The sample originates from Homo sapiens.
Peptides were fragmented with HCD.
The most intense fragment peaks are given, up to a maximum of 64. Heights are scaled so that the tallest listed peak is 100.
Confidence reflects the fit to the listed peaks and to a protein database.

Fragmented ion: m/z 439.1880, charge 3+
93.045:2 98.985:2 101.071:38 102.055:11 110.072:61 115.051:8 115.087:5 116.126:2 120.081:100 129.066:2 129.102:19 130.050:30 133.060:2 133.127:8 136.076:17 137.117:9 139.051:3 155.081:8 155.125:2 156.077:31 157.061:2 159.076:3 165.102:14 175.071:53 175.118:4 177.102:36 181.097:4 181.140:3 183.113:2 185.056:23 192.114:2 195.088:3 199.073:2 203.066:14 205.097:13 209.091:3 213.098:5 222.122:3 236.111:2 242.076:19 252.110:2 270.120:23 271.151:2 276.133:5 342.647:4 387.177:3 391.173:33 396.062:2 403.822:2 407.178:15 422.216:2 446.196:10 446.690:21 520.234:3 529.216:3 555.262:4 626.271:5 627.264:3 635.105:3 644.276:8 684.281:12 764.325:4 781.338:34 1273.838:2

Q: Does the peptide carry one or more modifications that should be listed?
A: No reportable modification.

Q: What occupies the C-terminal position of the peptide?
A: That is histidine (H).

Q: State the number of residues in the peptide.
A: Peptide length = 13 residues.

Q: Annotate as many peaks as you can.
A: 156.077 y1 +H, 213.098 y2 +G, 270.120 y3 +G, 407.178 y4 +H, 627.264 y6 +GY, 684.281 y7 +G, 342.647 y7 2+, 781.338 y8 +P, 391.173 y8 2+, 203.066 b2 +DS, 195.088 y2-H2O, 252.110 y3-H2O, 446.690 y9-NH3 2+, 185.056 b2-H2O, 242.076 b3-H2O, 175.071 a2, 115.051 int GG, 155.081 int PG, 177.102 int GF-CO, 205.097 int GF, 276.133 int FQ, 101.071 Q immonium, 110.072 H immonium, 120.081 F immonium, 136.076 Y immonium

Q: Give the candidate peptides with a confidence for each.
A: DSGFQPGGYHGGH (confident, 99%)

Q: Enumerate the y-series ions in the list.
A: y1, y2, y3, y4, y6, y7 and y8.